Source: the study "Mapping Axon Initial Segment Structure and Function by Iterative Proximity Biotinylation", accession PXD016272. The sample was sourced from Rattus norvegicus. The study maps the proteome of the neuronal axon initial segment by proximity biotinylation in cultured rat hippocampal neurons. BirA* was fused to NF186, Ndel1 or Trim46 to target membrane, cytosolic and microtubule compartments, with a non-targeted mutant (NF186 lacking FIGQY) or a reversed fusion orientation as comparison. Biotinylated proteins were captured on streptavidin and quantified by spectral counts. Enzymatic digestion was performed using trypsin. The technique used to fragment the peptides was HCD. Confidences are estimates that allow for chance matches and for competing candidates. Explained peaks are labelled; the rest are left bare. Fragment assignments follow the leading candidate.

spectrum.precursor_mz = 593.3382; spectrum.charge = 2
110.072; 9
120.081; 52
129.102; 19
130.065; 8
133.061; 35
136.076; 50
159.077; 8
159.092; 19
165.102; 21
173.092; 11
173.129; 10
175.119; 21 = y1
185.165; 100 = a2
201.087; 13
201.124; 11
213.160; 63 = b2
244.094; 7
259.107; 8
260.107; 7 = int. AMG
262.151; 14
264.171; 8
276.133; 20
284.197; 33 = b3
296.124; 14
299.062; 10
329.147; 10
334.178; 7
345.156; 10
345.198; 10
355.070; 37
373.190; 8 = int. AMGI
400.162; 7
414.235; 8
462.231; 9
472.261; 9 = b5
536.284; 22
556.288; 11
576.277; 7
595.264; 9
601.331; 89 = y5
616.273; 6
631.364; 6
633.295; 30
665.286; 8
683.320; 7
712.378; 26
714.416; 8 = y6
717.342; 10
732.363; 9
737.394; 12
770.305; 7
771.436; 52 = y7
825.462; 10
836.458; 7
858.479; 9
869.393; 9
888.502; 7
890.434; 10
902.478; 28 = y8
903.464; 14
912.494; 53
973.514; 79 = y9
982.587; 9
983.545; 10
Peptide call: LVAMGIPESLR - 99%
Modified residues: none | Elemental formula: C52H92N14O15S | Calculated mass: 1184.6587 Da | Explained intensity: 40% | From protein: TBC1 domain family, member 8 (Tbc1d8, F1LWZ7) | Residues: 516-526 | Protein's organism: Rattus norvegicus | Neutral mass: 1184.662 Da | Residues the ladder does not order: L1-V2, P7-L10